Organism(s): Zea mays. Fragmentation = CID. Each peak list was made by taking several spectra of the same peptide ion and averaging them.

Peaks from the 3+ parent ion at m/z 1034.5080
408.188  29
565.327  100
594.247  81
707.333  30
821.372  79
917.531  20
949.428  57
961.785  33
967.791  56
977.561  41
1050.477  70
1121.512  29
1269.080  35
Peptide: TVPPAVPGVVFLSGGQSEEEATQNLDAM[+15.9949]NK [90%]
PTMs: oxidation on M28 | Elemental formula: C133H213N35O48S | Calculated monoisotopic mass: 3100.5023 Da | Intensity explained: 89% | Stretches of unproven order: T1-V2, P3-V6, P7-V10, F11-E20, D26-A27, M28-K30
Fragment annotation:
m/z 408.188: y3
m/z 565.327: b6
m/z 594.247: y5
m/z 707.333: y6
m/z 821.372: y7
m/z 917.531: b10
m/z 949.428: y8
m/z 967.791: y28+++
m/z 1050.477: y9
m/z 1121.512: y10
m/z 1269.080: y24++